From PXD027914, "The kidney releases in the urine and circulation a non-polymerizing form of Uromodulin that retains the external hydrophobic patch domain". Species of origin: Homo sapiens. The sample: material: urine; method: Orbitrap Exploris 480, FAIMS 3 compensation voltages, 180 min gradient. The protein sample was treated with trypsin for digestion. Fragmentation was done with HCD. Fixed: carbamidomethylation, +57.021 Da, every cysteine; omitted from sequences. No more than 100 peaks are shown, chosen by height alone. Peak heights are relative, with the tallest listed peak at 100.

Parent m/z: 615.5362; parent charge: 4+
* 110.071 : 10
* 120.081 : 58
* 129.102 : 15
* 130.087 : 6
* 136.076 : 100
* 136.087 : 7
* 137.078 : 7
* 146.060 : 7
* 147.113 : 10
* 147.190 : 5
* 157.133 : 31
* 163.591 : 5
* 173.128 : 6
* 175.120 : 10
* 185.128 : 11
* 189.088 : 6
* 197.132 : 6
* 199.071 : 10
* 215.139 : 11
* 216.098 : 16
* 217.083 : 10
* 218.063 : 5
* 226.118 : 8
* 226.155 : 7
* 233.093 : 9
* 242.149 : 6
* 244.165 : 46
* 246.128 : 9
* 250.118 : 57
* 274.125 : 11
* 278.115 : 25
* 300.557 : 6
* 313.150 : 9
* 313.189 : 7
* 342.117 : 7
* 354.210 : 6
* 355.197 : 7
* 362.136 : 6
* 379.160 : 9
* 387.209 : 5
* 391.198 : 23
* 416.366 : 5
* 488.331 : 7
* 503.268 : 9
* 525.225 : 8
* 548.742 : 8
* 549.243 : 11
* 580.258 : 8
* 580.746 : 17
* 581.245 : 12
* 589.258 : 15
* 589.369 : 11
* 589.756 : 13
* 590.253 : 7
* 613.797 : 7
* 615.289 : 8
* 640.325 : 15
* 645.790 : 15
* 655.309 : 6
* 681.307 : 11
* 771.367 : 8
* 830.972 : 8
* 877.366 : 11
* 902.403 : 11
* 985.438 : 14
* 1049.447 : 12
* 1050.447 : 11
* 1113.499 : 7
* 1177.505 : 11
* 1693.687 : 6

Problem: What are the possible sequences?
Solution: NYISQYSEIAIQM(+15.99)MMHMQPK (confidence 90%); NYISQYSEIAIQMM(+15.99)MHMQPK (confidence 5%)
The peaks do not settle the modification site.

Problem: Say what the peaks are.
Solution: imm H at 110.071, y1-H2O at 129.102, y1-NH3 at 130.087, imm Y at 136.076, imm Y iso1 at 137.078, y1 at 147.113, internal IA-CO at 157.133, internal IA at 185.128, internal SE-CO at 189.088, internal SE-H2O at 199.071, internal SQ at 216.098, internal SE at 217.083, internal QP at 226.118, y2-H2O at 226.155, internal IQ at 242.149, y2 at 244.165, a2 at 250.118, b2 at 278.115, internal AIQ at 313.189, y3-NH3 at 355.197, internal SQY at 379.160, b3 at 391.198, y4 at 503.268, y8 2+ at 525.225, y9-NH3 2+ at 580.746, y9-NH3 2+ iso1 at 581.245, y9 2+ at 589.258, y9 2+ iso1 at 589.756, y9 2+ iso2 at 590.253, y10-CH4SO 2+ at 613.797, y5 at 640.325, y10 2+ at 645.790, y11 2+ at 681.307, y6 at 771.367, y7 at 902.403, b8 at 985.438, y8 at 1049.447, y8 iso1 at 1050.447, y9-CH4SO at 1113.499, y9 at 1177.505